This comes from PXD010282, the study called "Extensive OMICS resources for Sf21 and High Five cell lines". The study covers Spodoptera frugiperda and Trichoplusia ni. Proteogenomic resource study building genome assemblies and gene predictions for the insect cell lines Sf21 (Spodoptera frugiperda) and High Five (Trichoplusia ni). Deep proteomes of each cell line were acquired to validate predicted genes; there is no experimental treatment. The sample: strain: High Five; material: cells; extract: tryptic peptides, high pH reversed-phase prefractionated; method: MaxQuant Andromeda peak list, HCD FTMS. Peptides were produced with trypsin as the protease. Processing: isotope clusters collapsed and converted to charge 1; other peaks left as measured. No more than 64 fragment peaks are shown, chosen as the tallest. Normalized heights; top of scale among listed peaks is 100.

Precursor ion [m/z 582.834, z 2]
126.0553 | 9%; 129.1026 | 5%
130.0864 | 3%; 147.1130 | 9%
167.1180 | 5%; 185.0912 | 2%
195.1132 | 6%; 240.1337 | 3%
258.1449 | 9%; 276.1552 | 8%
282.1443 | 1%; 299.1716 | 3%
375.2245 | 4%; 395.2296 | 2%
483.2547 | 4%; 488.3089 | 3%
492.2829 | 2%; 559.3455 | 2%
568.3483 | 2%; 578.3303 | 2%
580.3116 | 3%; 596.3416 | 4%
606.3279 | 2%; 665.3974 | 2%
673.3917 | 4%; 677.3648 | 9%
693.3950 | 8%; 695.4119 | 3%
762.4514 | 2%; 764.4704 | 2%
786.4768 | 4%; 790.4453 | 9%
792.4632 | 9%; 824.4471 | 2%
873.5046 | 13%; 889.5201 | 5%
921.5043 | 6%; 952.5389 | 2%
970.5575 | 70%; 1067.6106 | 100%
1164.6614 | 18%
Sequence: PPPSINALVEK (99%)
Modified residues: none
Chemical formula: C53H89N13O16
Calculated monoisotopic mass: 1163.6550 Da
Explained intensity: 87%
Cleavages seen: 10 of 10
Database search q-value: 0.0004
Protein match: Coronin (LOC113494470, A0A7E5VK19)
Species: Trichoplusia ni
Measured neutral mass: 1163.653 Da
Order taken from the database: none
Fragment matches: y_1-H2O at 129.1026; y_1-NH3 at 130.0864; y_1 at 147.1130; a_2 at 167.1180; int. PS at 185.0912; b_2 at 195.1132; y_2-H2O at 258.1449; y_2 at 276.1552; int. PPS at 282.1443; int. INA at 299.1716; y_3 at 375.2245; int. PPSI at 395.2296; int. PSINA at 483.2547; y_4 at 488.3089; b_5 at 492.2829; y_5 at 559.3455; a_6 at 578.3303; int. PPSINA at 580.3116; int. PSINAL at 596.3416; b_6 at 606.3279; y_6 at 673.3917; b_7 at 677.3648; a_8 at 762.4514; y_7 at 786.4768; b_8 at 790.4453; y_8 at 873.5046; b_9 at 889.5201; y_9 at 970.5575; y_10 at 1067.6106; prec at 1164.6614